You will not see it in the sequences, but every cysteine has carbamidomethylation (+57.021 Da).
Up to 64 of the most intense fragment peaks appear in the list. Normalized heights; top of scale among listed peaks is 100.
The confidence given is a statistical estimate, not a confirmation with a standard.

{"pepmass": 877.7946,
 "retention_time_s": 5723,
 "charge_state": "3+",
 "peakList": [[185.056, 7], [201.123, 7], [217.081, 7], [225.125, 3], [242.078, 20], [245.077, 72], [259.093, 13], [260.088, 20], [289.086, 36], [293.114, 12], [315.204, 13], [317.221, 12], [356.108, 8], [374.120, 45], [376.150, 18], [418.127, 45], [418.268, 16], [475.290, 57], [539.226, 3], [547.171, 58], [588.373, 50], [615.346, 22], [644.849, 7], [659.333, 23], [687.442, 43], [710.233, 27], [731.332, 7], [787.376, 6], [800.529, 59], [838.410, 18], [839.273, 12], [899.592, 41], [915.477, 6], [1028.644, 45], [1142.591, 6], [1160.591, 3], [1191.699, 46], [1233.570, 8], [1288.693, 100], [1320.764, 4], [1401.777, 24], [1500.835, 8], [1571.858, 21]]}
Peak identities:
y3 315.204
y11 1288.693
y11²⁺ 644.849
y12 1401.777
y13 1500.835
b3 260.088
y2-NH3 201.123
b3-H2O 242.078
Sequence: GSDLSTWEAIAVLPYLDRELSPAK, high
Calculated mass: 2630.3592 Da; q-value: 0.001; Order not fixed by the main ion series: G1-D3, L4-A11, P14-S21, P22-K24

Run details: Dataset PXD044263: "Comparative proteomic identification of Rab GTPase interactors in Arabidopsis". Sample: Arabidopsis thaliana. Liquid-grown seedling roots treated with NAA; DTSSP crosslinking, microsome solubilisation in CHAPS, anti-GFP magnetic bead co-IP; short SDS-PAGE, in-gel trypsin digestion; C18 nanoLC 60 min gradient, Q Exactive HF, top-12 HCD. Conditions of this sample: strain: Col-0; material: roots; treatment: naphthyl acetic acid; dose: 5 µM; time: 3 days after treatment (17 days growth); medium: 0.3x Murashige and Skoog, 1% sucrose, liquid; extract: anti-GFP co-immunoprecipitation of crosslinked microsomes. Protein digestion was performed with trypsin.